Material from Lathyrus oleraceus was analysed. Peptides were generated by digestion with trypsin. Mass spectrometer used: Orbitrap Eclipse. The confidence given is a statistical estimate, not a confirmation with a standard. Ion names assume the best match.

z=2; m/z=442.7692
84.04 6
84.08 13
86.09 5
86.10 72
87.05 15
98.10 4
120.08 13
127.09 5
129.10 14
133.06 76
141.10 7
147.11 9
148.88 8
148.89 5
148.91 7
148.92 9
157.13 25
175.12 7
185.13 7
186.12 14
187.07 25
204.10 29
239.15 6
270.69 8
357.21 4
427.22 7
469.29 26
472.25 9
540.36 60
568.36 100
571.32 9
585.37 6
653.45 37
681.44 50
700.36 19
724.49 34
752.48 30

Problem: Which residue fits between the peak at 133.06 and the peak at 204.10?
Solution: The spacing comes out at 71.04. That corresponds to alanine (A), residue mass 71.04.

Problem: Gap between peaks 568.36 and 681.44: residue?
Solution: Observed difference: 113.08. Matching residue: leucine or isoleucine (L/I). Residue mass: 113.08.

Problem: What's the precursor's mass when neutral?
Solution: It comes to 883.524 Da, via (m/z − 1.00728) × 2.

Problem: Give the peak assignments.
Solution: immonium L/I 86.10; immonium N 87.05; y1 133.06; IA-CO internal 157.13; IA internal 185.13; y2-NH3 187.07; y2 204.10; b2-NH3 239.15; b4 469.29; a5 540.36; b5 568.36; a6 653.45; b6 681.44; a7 724.49; b7 752.48

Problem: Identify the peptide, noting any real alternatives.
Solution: VRVNVIAN
Confidence: very strong

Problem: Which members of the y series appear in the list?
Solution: y1 and y2.

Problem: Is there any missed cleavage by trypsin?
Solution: No cut occurred after R2, so the count is 1.